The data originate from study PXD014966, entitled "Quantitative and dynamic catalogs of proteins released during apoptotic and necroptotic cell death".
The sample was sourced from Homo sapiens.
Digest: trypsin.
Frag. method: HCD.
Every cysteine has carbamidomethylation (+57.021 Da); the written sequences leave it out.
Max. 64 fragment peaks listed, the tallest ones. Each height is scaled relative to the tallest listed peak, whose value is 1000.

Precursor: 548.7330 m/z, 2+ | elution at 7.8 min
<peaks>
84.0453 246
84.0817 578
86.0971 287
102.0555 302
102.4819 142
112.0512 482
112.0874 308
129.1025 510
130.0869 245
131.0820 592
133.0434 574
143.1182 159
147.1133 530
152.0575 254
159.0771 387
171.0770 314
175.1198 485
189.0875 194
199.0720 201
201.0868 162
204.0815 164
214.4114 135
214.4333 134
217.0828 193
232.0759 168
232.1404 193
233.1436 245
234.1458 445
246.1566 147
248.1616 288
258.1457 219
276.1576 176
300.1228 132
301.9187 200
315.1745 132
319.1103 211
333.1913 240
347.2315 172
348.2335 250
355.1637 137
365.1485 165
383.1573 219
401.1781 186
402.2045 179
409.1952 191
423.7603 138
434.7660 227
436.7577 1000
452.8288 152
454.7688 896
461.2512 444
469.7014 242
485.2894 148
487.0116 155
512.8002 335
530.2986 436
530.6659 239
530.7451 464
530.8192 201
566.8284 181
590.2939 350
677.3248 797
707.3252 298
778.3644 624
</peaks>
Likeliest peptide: SACASTNEEK (very high)
Monoisotopic mass: 1095.4503 Da; Precursor error: +1.1 ppm; Intensity explained: 30%; Bonds covered: 5 of 9; From protein: Histone-lysine N-methyltransferase NSD3 (NSD3, Q9BZ95); Protein's organism: Homo sapiens; Order not fixed by the main ion series: S1-A2, S5-E8
Assignments: [(778.3644, "y7"), (131.0820, "a2"), (84.0817, "imm. K-NH3"), (133.0434, "imm. C(cam)"), (147.1133, "y1"), (129.1025, "y1-H2O"), (159.0771, "b2"), (102.0555, "imm. E"), (707.3252, "y6"), (84.0453, "imm. E-H2O"), (130.0869, "y1-NH3"), (469.7014, "y8++"), (258.1457, "y2-H2O"), (319.1103, "b3"), (276.1576, "y2")]
Another precursor seems to contribute: ESTTSEQSAR (2+), giving y1 175.1198, b2 217.0828, y2 246.1566, y3 333.1913, y4 461.2512, y5 590.2939, y6 677.3248